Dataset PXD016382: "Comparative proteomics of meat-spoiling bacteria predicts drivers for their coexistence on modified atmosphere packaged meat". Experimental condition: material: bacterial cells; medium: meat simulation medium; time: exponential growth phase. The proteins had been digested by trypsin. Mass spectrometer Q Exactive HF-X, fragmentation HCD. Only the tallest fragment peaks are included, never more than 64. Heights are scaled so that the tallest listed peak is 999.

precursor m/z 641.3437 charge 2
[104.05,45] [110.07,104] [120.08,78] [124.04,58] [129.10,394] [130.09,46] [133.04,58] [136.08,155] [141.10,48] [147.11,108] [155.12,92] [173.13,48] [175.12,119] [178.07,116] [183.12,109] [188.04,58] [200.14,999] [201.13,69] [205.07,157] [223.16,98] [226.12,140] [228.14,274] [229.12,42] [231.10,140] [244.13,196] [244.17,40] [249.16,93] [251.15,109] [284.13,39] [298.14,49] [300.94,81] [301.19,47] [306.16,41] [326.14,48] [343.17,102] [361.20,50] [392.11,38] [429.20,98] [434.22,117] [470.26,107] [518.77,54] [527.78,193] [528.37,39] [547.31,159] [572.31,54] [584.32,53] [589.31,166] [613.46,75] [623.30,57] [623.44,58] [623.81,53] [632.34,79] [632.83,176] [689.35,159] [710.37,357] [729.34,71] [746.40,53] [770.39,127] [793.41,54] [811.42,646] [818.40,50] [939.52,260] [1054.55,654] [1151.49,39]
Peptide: NIDKTYIQMR
Match confidence: firm, 99%
Next best: none in contention
Mods: none | Monoisotopic mass: 1280.6547 Da | Error: +14.1 ppm | Cleavages seen: 9 of 9 | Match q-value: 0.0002
Peak identities: imm(M) = 104.05 | imm(Y) = 136.08 | y1 = 175.12 | a2 = 200.14 | internal-ID-CO = 201.13 | b2 = 228.14 | internal-ID = 229.12 | internal-DK = 244.13 | y2 = 306.16 | b3-NH3 = 326.14 | b3 = 343.17 | y3 = 434.22 | y7^2 = 470.26 | y8-H2O^2 = 518.77 | y8^2 = 527.78 | y4 = 547.31 | b5 = 572.31 | y9^2 = 584.32 | p-H2O^2 = 632.34 | p-NH3^2 = 632.83 | y5 = 710.37 | y6-H2O = 793.41 | y6 = 811.42 | y7 = 939.52 | y8 = 1054.55